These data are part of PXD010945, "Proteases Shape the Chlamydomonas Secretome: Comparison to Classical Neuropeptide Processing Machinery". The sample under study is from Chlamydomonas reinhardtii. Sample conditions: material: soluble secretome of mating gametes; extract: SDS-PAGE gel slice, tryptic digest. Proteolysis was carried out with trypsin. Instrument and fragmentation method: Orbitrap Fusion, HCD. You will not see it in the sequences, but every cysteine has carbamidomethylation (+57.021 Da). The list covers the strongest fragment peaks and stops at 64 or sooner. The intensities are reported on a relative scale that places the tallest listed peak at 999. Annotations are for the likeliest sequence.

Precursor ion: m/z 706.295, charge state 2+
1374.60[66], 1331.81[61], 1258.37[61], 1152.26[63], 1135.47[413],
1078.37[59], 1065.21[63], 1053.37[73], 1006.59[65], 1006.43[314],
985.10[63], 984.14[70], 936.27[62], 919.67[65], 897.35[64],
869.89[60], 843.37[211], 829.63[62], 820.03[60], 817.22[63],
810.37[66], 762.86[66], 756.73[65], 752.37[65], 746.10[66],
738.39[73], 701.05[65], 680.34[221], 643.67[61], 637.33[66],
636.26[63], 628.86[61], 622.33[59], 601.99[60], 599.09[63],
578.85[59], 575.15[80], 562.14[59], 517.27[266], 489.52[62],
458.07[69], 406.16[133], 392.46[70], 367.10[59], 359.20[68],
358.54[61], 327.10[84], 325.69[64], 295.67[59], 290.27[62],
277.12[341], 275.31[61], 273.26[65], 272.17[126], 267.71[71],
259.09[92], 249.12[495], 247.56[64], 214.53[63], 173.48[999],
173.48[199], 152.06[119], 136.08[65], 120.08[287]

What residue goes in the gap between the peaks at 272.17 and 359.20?
The residue mass of serine (S) is 87.03, which matches the gap of 87.03.

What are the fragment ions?
m/z 272.17: y2 +PR
m/z 359.20: y3 +S
m/z 517.27: y5 +GT
m/z 680.34: y6 +Y
m/z 843.37: y7 +M(+31.99)
m/z 1006.43: y8 +Y
m/z 1135.47: y9 +E
m/z 277.12: b2 +FE
m/z 406.16: b3 +E
m/z 249.12: a2
m/z 259.09: int(EE)
m/z 327.10: int(YM(+31.99))
m/z 120.08: F immonium
m/z 136.08: Y immonium

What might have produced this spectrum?
FEEYM(+31.99)YGTSPR 0.90

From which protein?
Sedoheptulose-1,7-bisphosphatase, chloroplastic (CSBP, P46284), residues 372 to 382 (other genes whose proteins hold it: 2).

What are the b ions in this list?
b2 and b3.